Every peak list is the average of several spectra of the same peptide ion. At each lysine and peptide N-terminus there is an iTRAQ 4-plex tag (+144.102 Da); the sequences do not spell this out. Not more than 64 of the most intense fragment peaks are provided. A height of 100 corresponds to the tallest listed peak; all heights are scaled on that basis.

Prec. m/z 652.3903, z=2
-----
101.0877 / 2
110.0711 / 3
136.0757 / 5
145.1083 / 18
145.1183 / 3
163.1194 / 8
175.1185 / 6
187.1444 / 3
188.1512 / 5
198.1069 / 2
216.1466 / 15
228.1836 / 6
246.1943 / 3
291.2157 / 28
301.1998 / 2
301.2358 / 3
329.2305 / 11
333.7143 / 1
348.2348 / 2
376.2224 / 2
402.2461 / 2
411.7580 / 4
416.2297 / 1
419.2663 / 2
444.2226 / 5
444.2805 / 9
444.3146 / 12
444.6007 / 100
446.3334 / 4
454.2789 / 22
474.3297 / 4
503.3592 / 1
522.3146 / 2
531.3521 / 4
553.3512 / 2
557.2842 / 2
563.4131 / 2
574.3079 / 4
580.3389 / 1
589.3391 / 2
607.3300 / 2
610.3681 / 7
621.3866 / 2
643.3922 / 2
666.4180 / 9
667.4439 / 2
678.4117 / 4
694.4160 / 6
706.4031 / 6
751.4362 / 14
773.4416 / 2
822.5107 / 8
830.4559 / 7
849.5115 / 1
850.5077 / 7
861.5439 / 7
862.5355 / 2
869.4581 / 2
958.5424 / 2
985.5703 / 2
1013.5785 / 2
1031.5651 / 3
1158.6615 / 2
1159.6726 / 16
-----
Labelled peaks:
291.2157,y1
454.2789,y2
553.3512,y3
610.3681,y4
773.4416,y5
830.4559,y6
474.3297,b2
531.3521,b3
694.4160,b4
751.4362,b5
376.2224,b5++
850.5077,b6
1013.5785,b7
446.3334,a2
503.3592,a3
666.4180,a4
822.5107,a6
985.5703,a7
643.3922,parent-H2O++
136.0757,imm. Y
145.1083,whole tag
Ranking:
1) GKGYGVYK [confident, 99%]
Modifications: only the fixed ones
Chemical formula: C53[13C]9H98N13[15N]3O14
Explained intensity: 36%
Backbone bonds with an ion: 6 of 7
Protein match: Photosystem II 10 kDa polypeptide, chloroplastic (PSBR, P27202)
Residues: 72-79
Species: Arabidopsis thaliana
Residues the ladder does not order: G1-K2

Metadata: Species sampled: Arabidopsis thaliana. The fragments were produced by HCD.